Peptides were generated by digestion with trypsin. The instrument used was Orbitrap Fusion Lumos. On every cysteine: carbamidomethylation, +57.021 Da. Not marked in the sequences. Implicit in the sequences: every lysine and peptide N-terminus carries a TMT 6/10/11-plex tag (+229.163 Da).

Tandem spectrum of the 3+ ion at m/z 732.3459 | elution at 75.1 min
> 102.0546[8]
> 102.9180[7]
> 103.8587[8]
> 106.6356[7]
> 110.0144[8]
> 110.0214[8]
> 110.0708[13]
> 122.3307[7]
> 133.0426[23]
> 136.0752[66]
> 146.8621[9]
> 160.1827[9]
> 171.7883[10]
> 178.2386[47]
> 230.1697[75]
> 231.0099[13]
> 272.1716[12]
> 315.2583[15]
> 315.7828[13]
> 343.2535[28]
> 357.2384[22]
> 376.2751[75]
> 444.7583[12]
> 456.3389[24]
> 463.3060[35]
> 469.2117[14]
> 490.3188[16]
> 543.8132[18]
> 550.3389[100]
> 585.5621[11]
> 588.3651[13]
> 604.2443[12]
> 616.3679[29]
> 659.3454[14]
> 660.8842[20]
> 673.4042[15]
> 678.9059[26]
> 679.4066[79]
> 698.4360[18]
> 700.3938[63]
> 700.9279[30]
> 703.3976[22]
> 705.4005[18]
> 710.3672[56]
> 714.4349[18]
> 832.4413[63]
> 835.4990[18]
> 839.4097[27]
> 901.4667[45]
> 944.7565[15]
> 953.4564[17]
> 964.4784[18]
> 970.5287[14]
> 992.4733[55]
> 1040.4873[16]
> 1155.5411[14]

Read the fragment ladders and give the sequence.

The 3+ precursor ion, m/z 732.3459, has neutral mass 2194.016 Da.

The y ions, taken from the C-terminus, build up from water plus a proton (19.018):
y1 376.2751: +357.2573 = K(+229.16)
y2 463.3060: +87.0309 = S
y3 550.3389: +87.0329 = S
y4 710.3672: +160.0283 = C(+57.02)
y5 839.4097: +129.0425 = E
y6 953.4564: +114.0467 = N
y7 1040.4873: +87.0309 = S
Final y -> MH+: 1154.54 = an open gap

b fragments, read from the N-terminus, starting with one proton (1.007):
b1 343.2535: +342.2462 = L/I with the terminal +229.16
b2 456.3389: +113.0854 = L/I
b3 616.3679: +160.0290 = C(+57.02)
b4 703.3976: +87.0297 = S
b5 832.4413: +129.0437 = E
b6 992.4733: +160.0320 = C(+57.02)
b7 1155.5411: +163.0678 = Y

Result: LLCSECYSNECSSK, 2194.011 Da (calculated). The ladders do not distinguish L from I.

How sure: 99%
Fragment ions: 102.05 is imm. E | 133.04 is imm. C(cam) | 136.08 is imm. Y | 230.17 is tag ion | 315.26 is a1+ | 343.25 is b1+ | 376.28 is y1+ | 456.34 is b2+ | 463.31 is y2+ | 550.34 is y3+ | 616.37 is b3+ | 703.40 is b4+ | 710.37 is y4+ | 832.44 is b5+ | 839.41 is y5+ | 953.46 is y6+ | 964.48 is a6+ | 992.47 is b6+ | 1040.49 is y7+ | 1155.54 is b7+